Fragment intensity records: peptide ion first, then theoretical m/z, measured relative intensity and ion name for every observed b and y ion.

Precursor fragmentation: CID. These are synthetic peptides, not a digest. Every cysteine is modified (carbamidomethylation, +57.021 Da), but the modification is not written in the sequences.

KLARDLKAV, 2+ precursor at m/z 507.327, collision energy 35
peak 885.552 11 "y8"
peak 825.531 16 "b7"
peak 772.468 14 "y7"
peak 697.436 21 "b6"
peak 584.352 51 "b5"
peak 469.325 3 "b4"
peak 448.787 100 "b8 2+"
peak 443.279 9 "y8 2+"
peak 430.302 27 "y4"
peak 413.269 84 "b7 2+"
peak 386.737 1 "y7 2+"
peak 349.221 1 "b6 2+"
peak 317.218 4 "y3"
peak 313.223 3 "b3"
peak 242.186 9 "b2"
peak 189.123 6 "y2"

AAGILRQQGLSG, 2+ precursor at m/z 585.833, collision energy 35
peak 1008.595 26 "b10"
peak 895.511 22 "b9"
peak 858.479 6 "y8"
peak 838.489 34 "b8"
peak 745.395 23 "y7"
peak 710.431 11 "b7"
peak 550.315 5 "y11 2+"
peak 548.317 58 "b11 2+"
peak 514.796 4 "y10 2+"
peak 504.801 100 "b10 2+"
peak 486.285 4 "y9 2+"
peak 461.235 8 "y5"
peak 448.259 30 "b9 2+"
peak 426.271 19 "b5"
peak 419.748 4 "b8 2+"
peak 355.719 4 "b7 2+"
peak 333.177 4 "y4"
peak 313.187 6 "b4"
peak 276.155 2 "y3"
peak 200.103 1 "b3"

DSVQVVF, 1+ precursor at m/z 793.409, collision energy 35
peak 628.330 100 "b6"
peak 529.262 38 "b5"
peak 492.282 2 "y4"
peak 430.193 4 "b4"
peak 302.135 1 "b3"

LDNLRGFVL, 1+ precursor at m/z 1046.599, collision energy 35
peak 933.515 35 "y8"
peak 915.505 18 "b8"
peak 818.488 100 "y7"
peak 816.436 4 "b7"
peak 704.445 2 "y6"
peak 669.368 2 "b6"
peak 612.346 8 "b5"
peak 591.361 3 "y5"
peak 456.245 1 "b4"
peak 343.161 1 "b3"

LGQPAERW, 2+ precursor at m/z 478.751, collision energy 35
peak 843.411 3 "y7"
peak 786.389 1 "y6"
peak 752.405 7 "b7"
peak 658.331 100 "y5"
peak 596.304 2 "b6"
peak 561.278 3 "y4"
peak 490.241 3 "y3"
peak 467.261 3 "b5"
peak 396.224 1 "b4"
peak 393.698 7 "y6 2+"
peak 376.706 5 "b7 2+"
peak 361.198 5 "y2"
peak 329.669 3 "y5 2+"
peak 299.171 25 "b3"
peak 281.143 1 "y4 2+"
peak 205.097 6 "y1"
peak 171.113 5 "b2"